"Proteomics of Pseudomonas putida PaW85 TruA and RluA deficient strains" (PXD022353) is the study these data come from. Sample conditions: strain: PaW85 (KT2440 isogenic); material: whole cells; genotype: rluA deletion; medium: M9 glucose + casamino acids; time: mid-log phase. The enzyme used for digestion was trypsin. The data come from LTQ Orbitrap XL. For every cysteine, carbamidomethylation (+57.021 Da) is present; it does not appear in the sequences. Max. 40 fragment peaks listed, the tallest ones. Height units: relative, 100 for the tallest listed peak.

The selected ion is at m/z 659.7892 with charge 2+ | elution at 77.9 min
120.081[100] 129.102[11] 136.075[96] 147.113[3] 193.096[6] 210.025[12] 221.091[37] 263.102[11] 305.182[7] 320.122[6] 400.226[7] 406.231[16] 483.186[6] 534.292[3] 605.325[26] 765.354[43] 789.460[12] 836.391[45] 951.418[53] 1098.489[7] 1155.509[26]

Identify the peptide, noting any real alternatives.
* YGFDACAQTSAK (confidence 99%)

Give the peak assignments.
[(120.081, "imm F"), (136.075, "imm Y"), (951.418, "y9"), (836.391, "y8"), (765.354, "y7"), (221.091, "b2"), (605.325, "y6"), (1155.509, "y11"), (406.231, "y4"), (263.102, "int. FD"), (129.102, "y1-H2O"), (1098.489, "y10"), (305.182, "y3"), (483.186, "b4"), (193.096, "a2"), (320.122, "int. GFD"), (147.113, "y1"), (534.292, "y5")]

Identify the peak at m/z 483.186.
m/z 483.186: b4, the first 4 residues (YGFD), charge 1+.

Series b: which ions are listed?
b2 and b4.

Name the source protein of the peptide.
Mannose/glucose ABC transporter, glucose-binding periplasmic protein (gtsA, Q88P38), residues 358 to 369.

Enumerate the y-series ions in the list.
y1, y3, y4, y5, y6, y7, y8, y9, y10 and y11.